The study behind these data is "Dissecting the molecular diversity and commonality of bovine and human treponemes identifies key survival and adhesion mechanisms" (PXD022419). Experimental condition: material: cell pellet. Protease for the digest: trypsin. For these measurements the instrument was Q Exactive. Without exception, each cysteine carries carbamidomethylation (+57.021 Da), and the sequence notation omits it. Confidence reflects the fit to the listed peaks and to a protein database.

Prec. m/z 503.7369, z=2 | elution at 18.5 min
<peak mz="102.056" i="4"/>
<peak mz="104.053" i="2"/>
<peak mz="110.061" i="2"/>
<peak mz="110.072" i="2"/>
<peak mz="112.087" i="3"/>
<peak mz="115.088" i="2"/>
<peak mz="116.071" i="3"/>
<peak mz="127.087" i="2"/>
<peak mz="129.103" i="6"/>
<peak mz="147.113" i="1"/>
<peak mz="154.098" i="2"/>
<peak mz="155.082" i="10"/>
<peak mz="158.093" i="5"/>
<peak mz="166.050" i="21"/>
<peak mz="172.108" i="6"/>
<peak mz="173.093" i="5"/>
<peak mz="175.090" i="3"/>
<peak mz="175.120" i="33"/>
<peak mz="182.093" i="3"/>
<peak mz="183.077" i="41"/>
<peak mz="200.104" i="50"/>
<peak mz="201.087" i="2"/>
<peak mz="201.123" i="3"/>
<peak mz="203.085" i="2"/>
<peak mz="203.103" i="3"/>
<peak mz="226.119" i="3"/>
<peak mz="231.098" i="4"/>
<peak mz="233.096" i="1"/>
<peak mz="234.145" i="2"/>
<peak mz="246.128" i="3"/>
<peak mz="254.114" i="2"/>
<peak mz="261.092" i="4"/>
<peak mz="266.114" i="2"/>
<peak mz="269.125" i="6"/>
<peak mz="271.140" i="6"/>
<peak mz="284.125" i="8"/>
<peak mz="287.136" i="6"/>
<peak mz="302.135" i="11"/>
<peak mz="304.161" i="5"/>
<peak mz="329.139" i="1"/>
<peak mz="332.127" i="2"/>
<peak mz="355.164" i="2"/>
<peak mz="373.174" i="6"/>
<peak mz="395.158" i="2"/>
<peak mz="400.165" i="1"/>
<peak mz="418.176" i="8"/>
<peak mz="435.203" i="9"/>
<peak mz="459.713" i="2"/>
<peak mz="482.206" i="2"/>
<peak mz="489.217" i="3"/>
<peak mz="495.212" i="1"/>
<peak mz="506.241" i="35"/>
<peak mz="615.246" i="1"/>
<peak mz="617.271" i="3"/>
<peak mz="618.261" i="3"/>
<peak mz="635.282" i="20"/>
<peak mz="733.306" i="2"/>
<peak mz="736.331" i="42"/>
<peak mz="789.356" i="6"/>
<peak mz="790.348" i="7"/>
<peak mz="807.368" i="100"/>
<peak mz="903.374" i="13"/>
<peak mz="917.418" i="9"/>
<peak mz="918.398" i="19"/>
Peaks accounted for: immonium E at 102.056 | immonium M at 104.053 | immonium R-NH3 at 112.087 | AT-H2O internal at 155.082 | y1-NH3 at 158.093 | a2 at 172.108 | AT internal at 173.093 | AM-CO internal at 175.090 | y1 at 175.120 | b2-H2O at 182.093 | b2-NH3 at 183.077 | b2 at 200.104 | EA internal at 201.087 | AM internal at 203.085 | TE-CO internal at 203.103 | TE internal at 231.098 | ME-CO internal at 233.096 | b3-NH3 at 254.114 | ME internal at 261.092 | b3 at 271.140 | ATE-H2O internal at 284.125 | y2-NH3 at 287.136 | ATE internal at 302.135 | y2 at 304.161 | EAM internal at 332.127 | b4-NH3 at 355.164 | ATEA internal at 373.174 | y3-NH3 at 418.176 | y3 at 435.203 | y4-NH3 at 489.217 | y4 at 506.241 | y5-H2O at 617.271 | y5-NH3 at 618.261 | y5 at 635.282 | y6 at 736.331 | y7-H2O at 789.356 | y7-NH3 at 790.348 | y7 at 807.368 | y8-H2O at 917.418 | y8-NH3 at 918.398
Assignment: AQATEAMER, probability 99%
Mods: none; Formula: C39H67N13O16S; Theoretical neutral mass: 1005.4549 Da; Mass error: +4.3 ppm; Matched intensity: 85%; Bonds covered: 7 of 8; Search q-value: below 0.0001; Source protein: Treponemal membrane protein A (HMPREF9195_01440, A0AA87NPU8); Neutral mass: 1005.459 Da; Order taken from the database: A1-Q2